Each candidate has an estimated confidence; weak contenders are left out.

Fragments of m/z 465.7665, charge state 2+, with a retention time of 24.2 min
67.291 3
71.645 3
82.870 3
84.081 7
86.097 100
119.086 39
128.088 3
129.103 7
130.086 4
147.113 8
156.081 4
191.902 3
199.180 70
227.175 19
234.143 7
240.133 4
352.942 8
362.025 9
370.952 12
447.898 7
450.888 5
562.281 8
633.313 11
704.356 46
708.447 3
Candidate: IIAAAQESK
Posterior probability: 0.99
Elemental formula: C40H71N11O14; Monoisotopic mass: 929.5182 Da; Precursor error: +0.3 ppm; Matched intensity: 72%; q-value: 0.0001; Protein's organism: Bacillus atrophaeus; Precursor neutral mass: 929.518 Da
Peak assignments: 147.113 y1 +K, 234.143 y2 +S, 562.281 y5 +AQE, 633.313 y6 +A, 704.356 y7 +A, 227.175 b2 +II, 129.103 y1-H2O, 130.086 y1-NH3, 199.180 a2, 84.081 imm. K-NH3, 86.097 imm. L/I

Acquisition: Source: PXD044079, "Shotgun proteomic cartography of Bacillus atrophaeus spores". Organism of origin: Bacillus atrophaeus ATCC 9372. Sample conditions: strain: ATCC 9372; material: spores; extract: SDS-PAGE single band, trypsin digest. The digestion used trypsin. Data acquired on Q Exactive HF.